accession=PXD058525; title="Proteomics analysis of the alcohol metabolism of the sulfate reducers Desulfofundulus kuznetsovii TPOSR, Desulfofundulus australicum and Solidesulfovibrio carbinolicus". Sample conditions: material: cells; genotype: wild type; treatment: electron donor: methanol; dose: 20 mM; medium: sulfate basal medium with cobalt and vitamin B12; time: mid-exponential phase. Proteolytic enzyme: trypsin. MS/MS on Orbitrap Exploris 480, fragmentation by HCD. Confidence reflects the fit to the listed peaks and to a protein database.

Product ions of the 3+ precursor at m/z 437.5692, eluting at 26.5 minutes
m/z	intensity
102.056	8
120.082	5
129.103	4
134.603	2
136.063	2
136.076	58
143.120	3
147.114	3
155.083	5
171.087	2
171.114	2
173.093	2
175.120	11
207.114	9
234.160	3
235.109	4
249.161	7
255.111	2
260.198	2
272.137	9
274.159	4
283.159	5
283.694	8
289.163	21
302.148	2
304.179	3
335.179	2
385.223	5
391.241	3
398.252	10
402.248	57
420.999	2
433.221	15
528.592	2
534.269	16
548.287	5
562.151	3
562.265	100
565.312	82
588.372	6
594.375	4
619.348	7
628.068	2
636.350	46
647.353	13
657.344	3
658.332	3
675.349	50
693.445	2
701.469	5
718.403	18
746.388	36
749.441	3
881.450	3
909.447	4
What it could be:
  RFEELAYLNR, 0.99
Mods: none | Formula: C59H91N17O17 | Explained intensity: 83% | Bonds covered: 8 of 9 | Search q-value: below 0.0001 | Observed mass: 1309.686 Da
Peaks accounted for: 175.120 [y1]; 289.163 [y2]; 402.248 [y3]; 565.312 [y4]; 283.159 [y4²⁺]; 636.350 [y5]; 749.441 [y6]; 304.179 [b2]; 433.221 [b3]; 562.265 [b4]; 675.349 [b5]; 746.388 [b6]; 909.447 [b7]; 272.137 [y2-NH3]; 385.223 [y3-NH3]; 548.287 [y4-NH3]; 657.344 [b5-H2O]; 534.269 [a4]; 647.353 [a5]; 881.450 [a7]; 207.114 [internal AY-CO]; 235.109 [internal AY]; 102.056 [E immonium]; 120.082 [F immonium]; 136.076 [Y immonium]
Probably co-isolated: LRQPVVVEMLK, 3+, precursor 437.93. Ions: 147.114 [y1]; 260.198 [y2]; 391.241 [y3]; 398.252 [b3]; 594.375 [b5]; 619.348 [y5]; 693.445 [b6]